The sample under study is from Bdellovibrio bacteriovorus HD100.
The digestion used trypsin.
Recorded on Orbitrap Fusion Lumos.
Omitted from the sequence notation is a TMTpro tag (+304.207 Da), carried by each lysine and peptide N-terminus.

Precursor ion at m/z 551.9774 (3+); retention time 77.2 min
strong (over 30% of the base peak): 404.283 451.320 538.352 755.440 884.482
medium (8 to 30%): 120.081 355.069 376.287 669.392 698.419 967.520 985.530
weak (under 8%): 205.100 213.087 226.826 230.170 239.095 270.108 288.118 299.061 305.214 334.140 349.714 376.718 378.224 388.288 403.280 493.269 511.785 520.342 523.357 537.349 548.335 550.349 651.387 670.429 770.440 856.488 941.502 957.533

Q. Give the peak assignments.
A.
- immonium F, 120.08
- internal GET-H2O, 270.11
- internal GET, 288.12
- cleaved tag, 305.21
- internal FGE, 334.14
- a1, 376.29
- y4-H2O++, 376.72
- b1, 404.28
- y1, 451.32
- y2-H2O, 520.34
- a2, 523.36
- y2, 538.35
- y3-H2O, 651.39
- y3, 669.39
- a3, 670.43
- b3, 698.42
- b4, 755.44
- y4, 770.44
- a5, 856.49
- b5, 884.48
- a6, 957.53
- b6-H2O, 967.52
- b6, 985.53

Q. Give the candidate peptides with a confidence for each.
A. VFFGETMSK
Chance of being right: 99%

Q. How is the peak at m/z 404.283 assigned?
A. At m/z 404.283: b1, corresponding to the first residue (V), charge 1+.

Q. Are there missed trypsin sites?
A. None were missed.

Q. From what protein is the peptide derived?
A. ABC transporter, substrate binding protein (appA, Q6ML31), residues 437 to 445.